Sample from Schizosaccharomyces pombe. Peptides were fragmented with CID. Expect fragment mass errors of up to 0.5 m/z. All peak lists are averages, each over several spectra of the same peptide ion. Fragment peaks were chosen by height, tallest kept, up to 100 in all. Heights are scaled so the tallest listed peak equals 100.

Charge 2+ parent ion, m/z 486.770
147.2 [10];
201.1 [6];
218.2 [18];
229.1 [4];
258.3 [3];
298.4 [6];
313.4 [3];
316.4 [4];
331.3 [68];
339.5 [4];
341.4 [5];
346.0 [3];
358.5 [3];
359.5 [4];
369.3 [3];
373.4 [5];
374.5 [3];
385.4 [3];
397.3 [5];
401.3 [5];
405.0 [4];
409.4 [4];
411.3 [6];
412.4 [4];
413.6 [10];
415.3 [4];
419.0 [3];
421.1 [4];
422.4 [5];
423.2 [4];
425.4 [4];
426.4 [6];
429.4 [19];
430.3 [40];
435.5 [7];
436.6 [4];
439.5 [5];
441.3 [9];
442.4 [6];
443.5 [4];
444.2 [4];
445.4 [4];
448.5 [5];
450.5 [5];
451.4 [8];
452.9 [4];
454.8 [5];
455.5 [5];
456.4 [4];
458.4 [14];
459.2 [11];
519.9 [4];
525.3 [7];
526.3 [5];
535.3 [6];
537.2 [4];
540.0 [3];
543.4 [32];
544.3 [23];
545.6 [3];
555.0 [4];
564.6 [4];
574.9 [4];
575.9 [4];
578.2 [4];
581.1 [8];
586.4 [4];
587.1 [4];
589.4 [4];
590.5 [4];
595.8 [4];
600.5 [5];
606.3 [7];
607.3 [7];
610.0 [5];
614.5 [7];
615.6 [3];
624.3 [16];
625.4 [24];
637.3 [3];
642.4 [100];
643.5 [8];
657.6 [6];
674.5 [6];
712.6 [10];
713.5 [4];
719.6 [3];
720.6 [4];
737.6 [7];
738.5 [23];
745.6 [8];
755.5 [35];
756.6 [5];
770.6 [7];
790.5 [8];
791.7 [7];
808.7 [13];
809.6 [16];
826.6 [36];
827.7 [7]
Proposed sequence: NCLVWLPK (confidence 95%)
PTMs: none
Formula: C46H73N11O10S
Calculated mass: 971.5263 Da
Organism: Schizosaccharomyces pombe
Order not shown by the fragments: N1-C2, W5-P7
Interpreted peaks: y5 642.4; b3 331.3; b4 430.3; b7 826.6; y6 755.5; y4 543.4; y5-NH3 625.4; y6-NH3 738.5; b2 218.2; b7-NH3 809.6; y1 147.2; y5 iso1 643.5; b7 iso1 827.7; b2-NH3 201.1; y6 iso1 756.6